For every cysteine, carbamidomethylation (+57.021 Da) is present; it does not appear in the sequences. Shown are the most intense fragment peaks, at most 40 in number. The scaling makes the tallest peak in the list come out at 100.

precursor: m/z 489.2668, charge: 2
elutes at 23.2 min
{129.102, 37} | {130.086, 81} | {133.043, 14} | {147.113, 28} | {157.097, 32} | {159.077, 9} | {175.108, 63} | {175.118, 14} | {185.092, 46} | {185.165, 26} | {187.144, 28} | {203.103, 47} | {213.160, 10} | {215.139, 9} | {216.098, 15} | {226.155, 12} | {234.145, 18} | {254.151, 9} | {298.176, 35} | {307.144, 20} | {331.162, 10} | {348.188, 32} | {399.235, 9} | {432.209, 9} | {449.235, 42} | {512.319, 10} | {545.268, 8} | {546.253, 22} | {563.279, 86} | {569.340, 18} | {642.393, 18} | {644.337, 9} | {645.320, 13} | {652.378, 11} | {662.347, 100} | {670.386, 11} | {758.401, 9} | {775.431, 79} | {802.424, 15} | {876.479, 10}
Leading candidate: TTLVNTNSK
Certainty: confident
Mods: none | Monoisotopic mass: 976.5189 Da | Error: +0.1 ppm | Bonds covered: 8 of 8 | From protein: Catenin alpha-1 (CTNNA1, P35221)
Fragment assignments: 129.102: y1-H2O, 130.086: y1-NH3, 147.113: y1, 175.108: a2, 185.092: b2-H2O, 185.165: internal LV-CO, 187.144: internal TL-CO, 203.103: b2, 213.160: internal LV, 215.139: internal TL, 216.098: internal NT, 234.145: y2, 298.176: b3-H2O, 331.162: y3-NH3, 348.188: y3, 432.209: y4-NH3, 449.235: y4, 545.268: y5-H2O, 546.253: y5-NH3, 563.279: y5, 644.337: y6-H2O, 645.320: y6-NH3, 662.347: y6, 758.401: y7-NH3, 775.431: y7, 876.479: y8

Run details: The biological material was derived from Homo sapiens. Sample conditions: clinical group: histologically normal; time: fetal; material: liver; extract: basic reversed-phase peptide fractionation; method: basic reversed-phase fractionation, LTQ Orbitrap Elite; fraction: 11. Peptide fragmentation: HCD.